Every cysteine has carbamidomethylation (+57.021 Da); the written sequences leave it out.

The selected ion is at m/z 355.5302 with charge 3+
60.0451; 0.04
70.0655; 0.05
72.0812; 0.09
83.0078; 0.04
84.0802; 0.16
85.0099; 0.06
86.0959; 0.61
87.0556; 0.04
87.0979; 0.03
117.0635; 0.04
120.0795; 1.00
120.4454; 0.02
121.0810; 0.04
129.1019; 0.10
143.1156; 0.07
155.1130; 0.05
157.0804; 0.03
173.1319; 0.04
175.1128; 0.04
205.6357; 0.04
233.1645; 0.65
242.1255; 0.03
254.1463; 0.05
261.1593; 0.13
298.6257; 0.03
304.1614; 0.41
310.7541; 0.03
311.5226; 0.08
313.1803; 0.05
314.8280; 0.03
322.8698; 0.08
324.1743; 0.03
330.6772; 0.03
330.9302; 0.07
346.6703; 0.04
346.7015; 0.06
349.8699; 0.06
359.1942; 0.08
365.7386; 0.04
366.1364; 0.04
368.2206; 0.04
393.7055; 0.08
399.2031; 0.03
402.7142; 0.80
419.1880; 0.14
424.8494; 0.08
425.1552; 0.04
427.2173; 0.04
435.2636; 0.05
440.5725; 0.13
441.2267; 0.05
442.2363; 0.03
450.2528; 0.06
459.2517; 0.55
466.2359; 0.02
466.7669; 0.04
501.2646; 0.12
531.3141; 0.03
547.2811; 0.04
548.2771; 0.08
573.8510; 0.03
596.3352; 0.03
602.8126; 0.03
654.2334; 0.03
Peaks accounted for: 60.05 S immonium, 84.08 K-NH3 immonium, 86.10 L/I immonium, 87.10 L/I immonium M+1, 120.08 F immonium, 121.08 F immonium M+1, 233.16 a2, 261.16 b2, 304.16 y2, 359.19 y6++, 393.71 y7-H2O++, 402.71 y7++, 419.19 y3, 450.25 y8-H2O++, 459.25 y8++, 547.28 y4
Best hit: FLSGLKDER (very high, 99%)
Elemental formula: C47H77N13O15 | Calculated mass: 1063.5662 Da | Share of listed intensity explained: 67% | Bond coverage: 6 of 8 | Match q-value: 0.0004 | Protein: 6-phosphogluconate dehydrogenase, decarboxylating (L484_026532, W9QZ41) | Observed mass: 1063.569 Da | Residues the ladder does not order: G4-L5, E8-R9

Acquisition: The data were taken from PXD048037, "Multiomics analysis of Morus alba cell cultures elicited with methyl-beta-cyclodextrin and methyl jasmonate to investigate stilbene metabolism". The specimen is from Morus alba. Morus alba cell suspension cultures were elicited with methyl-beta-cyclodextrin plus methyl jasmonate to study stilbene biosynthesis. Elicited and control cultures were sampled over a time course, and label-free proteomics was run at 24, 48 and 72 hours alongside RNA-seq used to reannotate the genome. Sample details: material: suspension culture cells; extract: total protein, phenol extraction, tryptic digest. Proteins were cut into peptides with trypsin. Setup: 6550 iFunnel Q-TOF LC/MS, CID.